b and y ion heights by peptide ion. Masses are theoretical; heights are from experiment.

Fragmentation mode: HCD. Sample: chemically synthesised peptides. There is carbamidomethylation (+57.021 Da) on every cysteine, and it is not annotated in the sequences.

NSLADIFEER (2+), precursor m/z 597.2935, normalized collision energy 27
[175.119,0.03] y1
[202.082,0.34] b2
[304.162,0.07] y2
[315.166,0.40] b3
[386.203,0.08] b4
[433.204,0.08] y3
[496.756,0.04] y8^2
[501.230,0.06] b5
[540.272,0.01] y9^2
[580.273,0.35] y4
[614.314,0.02] b6
[693.357,0.20] y5
[808.384,0.53] y6
[879.421,1.00] y7
[992.505,0.36] y8
[1079.537,0.03] y9

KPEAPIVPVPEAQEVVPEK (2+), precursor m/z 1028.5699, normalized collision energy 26
[147.113,0.03] y1
[226.155,0.08] b2
[355.198,0.08] b3
[373.208,1.00] y3
[426.235,0.30] b4
[472.277,0.10] y4
[636.372,0.12] b6
[735.440,0.64] b7
[743.401,0.13] b14^2
[792.935,0.16] b15^2
[842.469,0.14] b16^2
[899.483,0.08] y8
[931.561,0.15] b9
[964.522,0.09] y18^2
[1125.579,0.13] y10
[1157.656,0.03] b11
[1321.700,0.45] y12
[1420.768,0.04] y13
[1584.863,0.03] b15
[1630.905,0.10] y15
[1683.932,0.15] b16

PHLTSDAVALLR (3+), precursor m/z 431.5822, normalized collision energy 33
[175.119,0.35] y1
[225.129,0.02] b4^2
[235.119,0.31] b2
[288.203,0.21] y2
[326.158,0.04] b6^2
[348.203,0.06] b3
[361.677,0.03] b7^2
[401.287,0.33] y3
[449.251,0.04] b4
[472.324,1.00] y4
[536.283,0.02] b5
[571.393,0.14] y5
[642.430,0.03] y6
[651.310,0.19] b6
[722.347,0.26] b7
[821.415,0.02] b8

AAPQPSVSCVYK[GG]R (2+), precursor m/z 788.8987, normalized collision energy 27
[175.119,0.02] y1
[240.134,0.01] b3
[368.193,0.05] b4
[417.257,0.01] y2
[513.263,0.02] y7^2
[580.320,0.03] y3
[605.306,0.41] y9^2
[669.335,0.01] y10^2
[679.389,0.02] y4
[717.862,0.80] y11^2
[753.380,0.04] y12^2
[839.419,0.03] y5
[926.451,0.14] y6
[1025.520,0.04] y7
[1112.552,0.05] y8
[1209.604,1.00] y9
[1337.663,0.03] y10
[1434.716,0.02] y11

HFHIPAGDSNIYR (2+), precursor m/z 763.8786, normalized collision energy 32
[175.119,0.04] y1
[285.135,0.35] b2
[422.194,0.13] b3
[496.743,0.01] y9^2
[535.278,0.10] b4
[621.815,0.02] y11^2
[652.341,0.16] y5
[824.390,0.02] y7
[895.427,0.02] y8
[992.480,1.00] y9
[1105.564,0.16] y10
[1242.623,0.21] y11
[1389.691,0.02] y12